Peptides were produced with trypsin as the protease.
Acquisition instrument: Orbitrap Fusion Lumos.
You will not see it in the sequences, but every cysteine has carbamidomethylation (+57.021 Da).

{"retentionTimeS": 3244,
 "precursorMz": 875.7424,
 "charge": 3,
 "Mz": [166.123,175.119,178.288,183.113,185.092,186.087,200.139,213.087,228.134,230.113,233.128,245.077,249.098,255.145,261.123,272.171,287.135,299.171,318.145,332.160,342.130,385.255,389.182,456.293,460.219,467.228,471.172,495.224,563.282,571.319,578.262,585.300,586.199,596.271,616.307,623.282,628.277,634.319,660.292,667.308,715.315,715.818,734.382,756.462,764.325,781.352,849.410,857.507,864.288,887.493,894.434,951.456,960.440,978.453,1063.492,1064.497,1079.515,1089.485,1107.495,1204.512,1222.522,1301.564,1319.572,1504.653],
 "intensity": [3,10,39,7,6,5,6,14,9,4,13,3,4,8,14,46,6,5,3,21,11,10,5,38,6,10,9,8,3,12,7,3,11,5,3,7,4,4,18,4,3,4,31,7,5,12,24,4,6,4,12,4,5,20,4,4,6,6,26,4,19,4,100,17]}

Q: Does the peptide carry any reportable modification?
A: Negative.

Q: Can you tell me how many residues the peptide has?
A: Number of residues: 24.

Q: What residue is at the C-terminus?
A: Arginine, symbol R.

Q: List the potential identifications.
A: GAVPYAYTANLGQPDEEDYDAIPR
Probability correct: 99%

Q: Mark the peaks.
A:
175.12: y1
185.09: int. PD-CO
186.09: int. AN
200.14: a3
213.09: int. PD
228.13: b3
233.13: int. PY-CO
245.08: int. DE
255.15: y2-NH3
261.12: int. PY
272.17: y2
287.14: int. TAN
299.17: int. ANL
332.16: int. PYA
342.13: int. PDE
385.26: y3
456.29: y4
471.17: int. PDEE
495.22: int. PYAY
571.32: y5
586.20: int. PDEED
596.27: int. PYAYT
660.29: y11 2+
667.31: int. PYAYTA
715.32: y12-H2O 2+
715.82: y12-H2O 2+ M+1
734.38: y6
849.41: y7
894.43: b9
960.44: y8-H2O
978.45: y8
1089.49: y9-H2O
1107.50: y9
1204.51: y10-H2O
1222.52: y10
1301.56: y11-H2O
1319.57: y11
1504.65: y13

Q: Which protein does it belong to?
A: Argininosuccinate synthase (argG, Q8X9M0), residues 35 to 58.

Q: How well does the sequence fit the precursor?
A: Theoretical m/z = 875.7416, thus error = +0.9 ppm.